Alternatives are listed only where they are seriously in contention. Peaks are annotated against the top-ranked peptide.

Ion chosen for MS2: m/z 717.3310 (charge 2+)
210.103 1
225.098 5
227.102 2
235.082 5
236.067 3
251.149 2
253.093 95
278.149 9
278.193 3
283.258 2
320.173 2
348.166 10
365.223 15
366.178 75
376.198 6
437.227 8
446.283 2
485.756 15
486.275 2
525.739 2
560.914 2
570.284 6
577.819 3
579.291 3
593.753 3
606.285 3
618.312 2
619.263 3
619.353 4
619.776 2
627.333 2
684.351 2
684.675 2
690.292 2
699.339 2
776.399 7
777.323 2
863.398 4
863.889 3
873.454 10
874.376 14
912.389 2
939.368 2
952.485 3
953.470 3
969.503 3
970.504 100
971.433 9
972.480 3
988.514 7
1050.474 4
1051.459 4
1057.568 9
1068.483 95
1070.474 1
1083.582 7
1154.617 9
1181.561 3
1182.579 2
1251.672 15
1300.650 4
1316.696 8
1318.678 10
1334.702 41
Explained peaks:
225.10  a2
235.08  b2-18
251.15  internal-HL
253.09  b2
348.17  b3-18
365.22  y3
366.18  b3
437.23  y9-98(2+)
485.76  y10-98(2+)
525.74  y10-18(2+)
690.29  y6
776.40  y8-98
777.32  y7
873.45  y9-98
874.38  y8
970.50  y10-98
971.43  y9
1050.47  y10-18
1068.48  y10
1083.58  y11-98
1181.56  y11
1182.58  y11 M+1
Peptide: DHLPPPSSAS(+79.97)PSR(+6.02)
Estimated confidence: medium
Alternative assignments: DHLPPPSS(+79.97)ASPSR(+6.02), very low
The peaks do not settle the modification site.
Organism: Homo sapiens

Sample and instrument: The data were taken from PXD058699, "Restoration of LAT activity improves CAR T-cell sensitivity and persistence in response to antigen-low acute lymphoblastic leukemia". The biological source of the sample is Homo sapiens. Protease used: trypsin. Acquired on Q Exactive HF-X. Fragments with a clear isotope pattern were recalculated as singly charged ions.